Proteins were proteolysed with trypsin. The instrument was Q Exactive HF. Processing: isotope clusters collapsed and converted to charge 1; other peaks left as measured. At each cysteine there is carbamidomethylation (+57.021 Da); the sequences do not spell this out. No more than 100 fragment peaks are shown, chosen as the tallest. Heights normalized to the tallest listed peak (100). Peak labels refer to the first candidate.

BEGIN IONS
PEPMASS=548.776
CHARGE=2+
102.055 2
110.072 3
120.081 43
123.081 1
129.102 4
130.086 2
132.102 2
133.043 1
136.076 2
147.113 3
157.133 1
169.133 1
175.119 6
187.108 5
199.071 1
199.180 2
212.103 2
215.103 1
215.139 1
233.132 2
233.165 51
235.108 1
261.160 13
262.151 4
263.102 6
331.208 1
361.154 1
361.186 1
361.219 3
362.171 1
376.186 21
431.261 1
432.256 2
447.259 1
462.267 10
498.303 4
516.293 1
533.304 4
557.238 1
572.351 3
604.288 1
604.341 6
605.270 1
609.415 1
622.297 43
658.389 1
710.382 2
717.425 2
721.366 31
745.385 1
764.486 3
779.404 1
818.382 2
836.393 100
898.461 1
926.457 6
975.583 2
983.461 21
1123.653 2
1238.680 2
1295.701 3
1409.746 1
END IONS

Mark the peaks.
y1: 175.12
y2: 262.15
y3: 361.22
y4: 462.27
y5: 622.30
y6: 721.37
y6 2+: 361.19
y7: 836.39
y8: 983.46
b2: 261.16
b3: 376.19
y5-H2O: 604.29
y5-NH3: 605.27
y7-H2O: 818.38
a2: 233.17
VS internal: 187.11
DV internal: 215.10
FD-CO internal: 235.11
FD internal: 263.10
VCT internal: 361.15
FDV internal: 362.17
immonium F: 120.08
immonium C(cam): 133.04

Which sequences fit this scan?
LFDVCTVSR
Confidence in the match: very high

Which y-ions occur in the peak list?
y1, y2, y3, y4, y5, y6, y7 and y8.

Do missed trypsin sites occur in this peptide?
Missed sites: 0.